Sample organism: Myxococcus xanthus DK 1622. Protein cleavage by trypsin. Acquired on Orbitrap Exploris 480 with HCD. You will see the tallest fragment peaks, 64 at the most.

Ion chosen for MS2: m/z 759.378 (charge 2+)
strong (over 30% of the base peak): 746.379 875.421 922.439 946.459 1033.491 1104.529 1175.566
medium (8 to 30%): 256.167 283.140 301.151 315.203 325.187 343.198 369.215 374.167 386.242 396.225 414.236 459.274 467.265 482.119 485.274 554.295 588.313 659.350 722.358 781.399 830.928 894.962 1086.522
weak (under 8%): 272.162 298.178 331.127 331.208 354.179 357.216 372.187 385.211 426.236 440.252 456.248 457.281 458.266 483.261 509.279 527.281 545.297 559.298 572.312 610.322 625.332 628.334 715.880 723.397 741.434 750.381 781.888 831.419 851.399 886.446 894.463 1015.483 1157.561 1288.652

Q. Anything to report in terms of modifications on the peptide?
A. The answer is no.

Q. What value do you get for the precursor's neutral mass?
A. The calculation (m/z − 1.00728) × 2 returns 1516.741 Da.

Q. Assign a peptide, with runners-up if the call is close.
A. ASALAASAESAEQVGR
Match confidence: 99%

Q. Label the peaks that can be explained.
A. {"256.167": "int(ALA)", "272.162": "int(SAL)", "301.151": "int(AASA)", "315.203": "a4", "325.187": "b4-H2O", "331.208": "y3", "343.198": "b4", "386.242": "a5", "396.225": "b5-H2O", "414.236": "b5", "457.281": "a6", "459.274": "y4", "467.265": "b6-H2O", "485.274": "b6", "554.295": "b7-H2O", "572.312": "b7", "588.313": "y5", "625.332": "b8-H2O", "659.350": "y6", "746.379": "y7", "750.381": "parent-H2O++", "875.421": "y8", "946.459": "y9", "1015.483": "y10-H2O", "1033.491": "y10", "1086.522": "y11-H2O", "1104.529": "y11", "1157.561": "y12-H2O", "1175.566": "y12", "1288.652": "y13"}

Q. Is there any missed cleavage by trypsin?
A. There are none.

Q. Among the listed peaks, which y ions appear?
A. y3, y4, y5, y6, y7, y8, y9, y10, y11, y12 and y13.

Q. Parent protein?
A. Methyl-accepting chemotaxis protein (MCP) signaling domain (MXAN_3453, Q1D6S3), residues 501 to 516.

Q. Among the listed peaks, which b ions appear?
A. b4, b5, b6 and b7.